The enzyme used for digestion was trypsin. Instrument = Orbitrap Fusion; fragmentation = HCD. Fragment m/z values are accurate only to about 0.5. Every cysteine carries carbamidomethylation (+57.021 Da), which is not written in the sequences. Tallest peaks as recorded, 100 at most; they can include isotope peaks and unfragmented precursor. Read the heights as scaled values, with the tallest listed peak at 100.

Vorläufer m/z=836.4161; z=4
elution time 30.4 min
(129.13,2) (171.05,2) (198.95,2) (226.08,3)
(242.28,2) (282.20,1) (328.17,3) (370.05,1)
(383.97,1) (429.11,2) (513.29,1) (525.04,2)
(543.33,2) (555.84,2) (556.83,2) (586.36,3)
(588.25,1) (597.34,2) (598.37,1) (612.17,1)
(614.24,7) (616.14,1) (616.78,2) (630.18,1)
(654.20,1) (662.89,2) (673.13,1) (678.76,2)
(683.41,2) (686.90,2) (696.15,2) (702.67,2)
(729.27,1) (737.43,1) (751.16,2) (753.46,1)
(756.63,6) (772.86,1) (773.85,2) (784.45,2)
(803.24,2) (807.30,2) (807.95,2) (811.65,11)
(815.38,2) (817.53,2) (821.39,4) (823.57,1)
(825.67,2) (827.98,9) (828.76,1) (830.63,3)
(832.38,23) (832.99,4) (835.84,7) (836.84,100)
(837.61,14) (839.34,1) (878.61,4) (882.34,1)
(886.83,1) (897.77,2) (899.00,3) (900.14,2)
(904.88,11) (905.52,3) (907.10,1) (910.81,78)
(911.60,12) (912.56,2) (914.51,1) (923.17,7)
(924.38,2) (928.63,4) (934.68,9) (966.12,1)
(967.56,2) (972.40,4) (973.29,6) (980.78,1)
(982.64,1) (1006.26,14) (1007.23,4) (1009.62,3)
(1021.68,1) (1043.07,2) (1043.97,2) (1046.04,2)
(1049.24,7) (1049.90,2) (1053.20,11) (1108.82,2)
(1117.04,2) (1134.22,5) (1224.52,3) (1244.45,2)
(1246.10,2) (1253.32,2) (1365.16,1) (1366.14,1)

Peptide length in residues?
It contains 32 residues.

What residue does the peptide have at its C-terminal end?
It is arginine (R).

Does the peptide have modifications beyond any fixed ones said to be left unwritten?
None to report.

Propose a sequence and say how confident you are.
TPETNAPQGNTQSGDGKDTARPVPAPQVQPQR
Assignment confidence: confident, 99%
Next best: none found

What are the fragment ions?
y12(2+) (686.90) | y17(2+) (923.17) | y26(3+) (910.81) | y29(3+) (1006.26) | y30(3+) (1049.24) | b2 (198.95) | b3 (328.17) | b4 (429.11) | b5 (543.33) | b6 (614.24) | b25(2+) (1246.10) | y8-H2O (905.52) | a2 (171.05) | y26-NH3(3+) or y26-H2O(3+) (904.88)

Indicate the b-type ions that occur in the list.
b2, b3, b4, b5, b6 and b25.

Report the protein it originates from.
C-type cytochrome (KEC54_01455, A0AAX3WI59), residues 230 to 261; the same sequence is also encoded elsewhere (other genes: 1).